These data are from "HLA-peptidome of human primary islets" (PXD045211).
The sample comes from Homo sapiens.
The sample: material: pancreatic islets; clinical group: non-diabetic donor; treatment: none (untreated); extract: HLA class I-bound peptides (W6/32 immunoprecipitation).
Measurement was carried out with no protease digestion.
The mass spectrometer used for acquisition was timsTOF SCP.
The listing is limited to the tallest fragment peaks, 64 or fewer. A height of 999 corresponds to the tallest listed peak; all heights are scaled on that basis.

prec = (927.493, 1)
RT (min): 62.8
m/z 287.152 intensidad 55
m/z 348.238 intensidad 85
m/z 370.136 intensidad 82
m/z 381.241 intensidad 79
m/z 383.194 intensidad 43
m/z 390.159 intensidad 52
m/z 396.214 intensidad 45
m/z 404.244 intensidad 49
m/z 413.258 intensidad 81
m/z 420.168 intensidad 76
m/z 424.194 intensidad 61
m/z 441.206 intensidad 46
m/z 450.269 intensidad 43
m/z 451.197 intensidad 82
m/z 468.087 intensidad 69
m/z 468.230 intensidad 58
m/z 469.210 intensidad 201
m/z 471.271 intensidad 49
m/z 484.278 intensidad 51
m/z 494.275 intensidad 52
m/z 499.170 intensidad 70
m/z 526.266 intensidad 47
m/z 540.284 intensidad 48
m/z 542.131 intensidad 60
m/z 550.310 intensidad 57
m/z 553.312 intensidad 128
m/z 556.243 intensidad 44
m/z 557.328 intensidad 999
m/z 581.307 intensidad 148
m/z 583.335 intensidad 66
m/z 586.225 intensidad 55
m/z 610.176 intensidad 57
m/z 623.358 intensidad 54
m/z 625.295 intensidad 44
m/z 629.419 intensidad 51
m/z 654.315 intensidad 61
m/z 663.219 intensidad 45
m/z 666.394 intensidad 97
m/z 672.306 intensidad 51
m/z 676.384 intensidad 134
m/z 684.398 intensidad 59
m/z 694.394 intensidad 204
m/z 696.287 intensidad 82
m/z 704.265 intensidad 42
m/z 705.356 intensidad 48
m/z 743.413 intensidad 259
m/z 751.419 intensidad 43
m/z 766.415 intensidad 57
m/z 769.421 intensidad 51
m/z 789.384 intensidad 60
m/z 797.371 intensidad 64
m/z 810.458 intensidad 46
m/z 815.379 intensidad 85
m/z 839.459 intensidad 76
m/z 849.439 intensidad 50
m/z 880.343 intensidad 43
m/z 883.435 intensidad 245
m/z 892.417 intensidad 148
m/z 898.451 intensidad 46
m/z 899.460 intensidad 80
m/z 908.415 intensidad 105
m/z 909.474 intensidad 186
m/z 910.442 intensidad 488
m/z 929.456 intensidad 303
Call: SPWPLLGSA
Confidence: near certain
PTMs: none; Explained intensity: 35%; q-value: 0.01
Ion assignments: 468.23 [b4], 494.28 [internal PWPL], 553.31 [a5], 557.33 [y6], 581.31 [b5], 666.39 [a6], 676.38 [b6-18], 694.39 [b6], 743.41 [y7], 751.42 [b7], 909.47 [precursor-18]